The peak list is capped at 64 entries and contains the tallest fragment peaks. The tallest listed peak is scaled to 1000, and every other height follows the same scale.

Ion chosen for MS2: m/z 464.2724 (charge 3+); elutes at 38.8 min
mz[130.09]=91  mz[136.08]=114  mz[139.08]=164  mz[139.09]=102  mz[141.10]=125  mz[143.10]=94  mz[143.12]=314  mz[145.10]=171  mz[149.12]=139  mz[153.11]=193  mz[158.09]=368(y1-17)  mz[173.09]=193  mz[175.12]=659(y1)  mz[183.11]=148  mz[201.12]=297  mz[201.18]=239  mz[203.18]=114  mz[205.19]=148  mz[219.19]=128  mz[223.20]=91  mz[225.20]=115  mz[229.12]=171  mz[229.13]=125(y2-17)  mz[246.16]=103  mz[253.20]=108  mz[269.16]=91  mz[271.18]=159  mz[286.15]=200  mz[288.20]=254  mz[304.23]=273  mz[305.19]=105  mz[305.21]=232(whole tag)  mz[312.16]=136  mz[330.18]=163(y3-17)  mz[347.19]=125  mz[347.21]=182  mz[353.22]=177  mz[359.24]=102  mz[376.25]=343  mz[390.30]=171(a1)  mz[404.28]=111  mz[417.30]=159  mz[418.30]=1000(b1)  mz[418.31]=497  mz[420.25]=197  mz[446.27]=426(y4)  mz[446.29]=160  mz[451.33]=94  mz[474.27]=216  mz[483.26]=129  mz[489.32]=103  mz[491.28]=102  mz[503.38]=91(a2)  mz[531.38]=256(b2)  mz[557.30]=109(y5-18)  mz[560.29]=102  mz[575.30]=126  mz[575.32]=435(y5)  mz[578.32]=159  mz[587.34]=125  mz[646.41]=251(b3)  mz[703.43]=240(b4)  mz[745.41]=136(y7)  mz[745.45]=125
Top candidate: [iTRAQ8plex]-LLDGLEVTAR
Est. probability: 0.99
Modifications: an iTRAQ 8-plex tag on the N-terminus | Error: -13.0 ppm | Bond coverage: 7 of 9 | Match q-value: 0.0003 | From protein: Striatin-interacting protein 1 (STRIP1, A0ABI7YBB6) | Protein positions: 160-169 | Stretches of unproven order: V7-A9

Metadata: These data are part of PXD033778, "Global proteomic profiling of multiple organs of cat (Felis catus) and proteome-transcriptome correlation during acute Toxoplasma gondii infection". Sample: Felis catus. The sample was digested using trypsin. Which instrument? TripleTOF 5600.